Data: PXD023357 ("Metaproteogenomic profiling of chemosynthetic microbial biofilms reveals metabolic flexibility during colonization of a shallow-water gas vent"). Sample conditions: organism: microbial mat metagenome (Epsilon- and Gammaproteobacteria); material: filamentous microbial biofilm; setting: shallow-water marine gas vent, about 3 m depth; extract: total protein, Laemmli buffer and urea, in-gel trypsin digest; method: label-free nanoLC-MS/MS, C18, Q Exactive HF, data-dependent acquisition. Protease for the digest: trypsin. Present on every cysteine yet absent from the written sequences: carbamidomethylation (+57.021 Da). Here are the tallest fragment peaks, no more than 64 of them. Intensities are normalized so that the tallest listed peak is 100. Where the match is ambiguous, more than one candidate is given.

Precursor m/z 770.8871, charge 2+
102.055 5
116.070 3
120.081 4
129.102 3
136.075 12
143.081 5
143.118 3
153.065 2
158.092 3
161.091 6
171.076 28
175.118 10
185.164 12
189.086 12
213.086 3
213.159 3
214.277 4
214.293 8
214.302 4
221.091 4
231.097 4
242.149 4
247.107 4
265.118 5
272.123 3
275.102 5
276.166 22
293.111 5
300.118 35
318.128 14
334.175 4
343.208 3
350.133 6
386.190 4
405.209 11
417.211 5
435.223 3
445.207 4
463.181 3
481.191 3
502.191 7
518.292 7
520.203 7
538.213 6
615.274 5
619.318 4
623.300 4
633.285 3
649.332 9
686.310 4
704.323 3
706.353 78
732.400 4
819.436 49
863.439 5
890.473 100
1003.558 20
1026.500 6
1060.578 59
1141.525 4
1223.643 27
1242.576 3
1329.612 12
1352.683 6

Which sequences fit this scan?
STEYGIALGMIETR
Conf.: almost certain
Other possibilities: -

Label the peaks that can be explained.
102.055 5 immonium E
116.070 3 ?
120.081 4 ?
129.102 3 ?
136.075 12 immonium Y
143.081 5 ?
143.118 3 ?
153.065 2 ?
158.092 3 y1-NH3
161.091 6 a2
171.076 28 b2-H2O
175.118 10 y1
185.164 12 ?
189.086 12 b2
213.086 3 TE-H2O internal
213.159 3 ?
214.277 4 ?
214.293 8 ?
214.302 4 ?
221.091 4 YG internal
231.097 4 TE internal
242.149 4 GIA internal
247.107 4 ?
265.118 5 EY-CO internal
272.123 3 ?
275.102 5 EY-H2O internal
276.166 22 y2
293.111 5 EY internal
300.118 35 b3-H2O
318.128 14 b3
334.175 4 YGI internal
343.208 3 ?
350.133 6 EYG internal
386.190 4 ?
405.209 11 y3
417.211 5 ?
435.223 3 ?
445.207 4 ?
463.181 3 b4-H2O
481.191 3 b4
502.191 7 ?
518.292 7 y4
520.203 7 b5-H2O
538.213 6 b5
615.274 5 ?
619.318 4 ?
623.300 4 ?
633.285 3 b6-H2O
649.332 9 y5
686.310 4 ?
704.323 3 b7-H2O
706.353 78 y6
732.400 4 ?
819.436 49 y7
863.439 5 ?
890.473 100 y8
1003.558 20 y9
1026.500 6 ?
1060.578 59 y10
1141.525 4 ?
1223.643 27 y11
1242.576 3 ?
1329.612 12 ?
1352.683 6 y12

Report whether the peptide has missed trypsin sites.
Count: 0.